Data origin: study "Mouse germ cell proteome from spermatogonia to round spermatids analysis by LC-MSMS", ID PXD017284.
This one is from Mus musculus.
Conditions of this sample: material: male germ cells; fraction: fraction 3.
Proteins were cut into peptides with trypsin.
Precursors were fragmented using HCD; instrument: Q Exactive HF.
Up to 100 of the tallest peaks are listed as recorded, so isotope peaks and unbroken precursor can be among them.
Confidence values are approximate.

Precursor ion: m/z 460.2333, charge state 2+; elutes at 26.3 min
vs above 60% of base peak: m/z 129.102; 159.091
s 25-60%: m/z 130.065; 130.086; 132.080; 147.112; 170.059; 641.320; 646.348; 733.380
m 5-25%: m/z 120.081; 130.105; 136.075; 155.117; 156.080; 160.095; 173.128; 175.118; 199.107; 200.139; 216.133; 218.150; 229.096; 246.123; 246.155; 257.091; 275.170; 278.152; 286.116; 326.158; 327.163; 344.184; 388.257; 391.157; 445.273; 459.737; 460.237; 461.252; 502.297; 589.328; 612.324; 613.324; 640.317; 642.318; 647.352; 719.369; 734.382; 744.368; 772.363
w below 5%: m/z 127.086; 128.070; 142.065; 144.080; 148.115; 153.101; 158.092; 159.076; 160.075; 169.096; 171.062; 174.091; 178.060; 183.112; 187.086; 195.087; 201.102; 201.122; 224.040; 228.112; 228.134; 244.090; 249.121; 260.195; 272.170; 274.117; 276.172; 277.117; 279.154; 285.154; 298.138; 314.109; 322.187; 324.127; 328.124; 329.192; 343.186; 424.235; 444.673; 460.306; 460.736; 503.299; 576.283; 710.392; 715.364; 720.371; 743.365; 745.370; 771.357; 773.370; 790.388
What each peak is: y1+ +K at 147.112 | y2+ +A at 218.150 | y3+ +G at 275.170 | y4+ +L at 388.257 | y5+ +G at 445.273 | y6+ +G at 502.297 | y7+ +S at 589.328 | y8+ +G at 646.348 | y9+ +S at 733.380 | b2+ +WS at 274.117 | y1-H2O+ at 129.102 | y1-NH3+ at 130.086 | y2-H2O+ at 200.139 | y2-NH3+ at 201.122 | y9-H2O+ at 715.364 | a2+ at 246.123 | int. GGL at 228.134 | int. GGLG at 285.154 | imm W at 159.091 | y1-H2O+ M+1 at 130.105 | y1+ M+1 at 148.115 | imm W M+1 at 160.095 | y3+ M+1 at 276.172 | y6+ M+1 at 503.299 | y8+ M+1 at 647.352 | y9+ M+1 at 734.382
Proposed sequence: WSGSGGLGAK, 0.99
Formula: C40H62N12O13; Calculated mass: 918.4559 Da; Error: -4.2 ppm; Cleavages seen: 9 of 9; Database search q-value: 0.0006; Taxon: Mus musculus; Observed mass: 918.452 Da; Specificity: one end was not made by the enzyme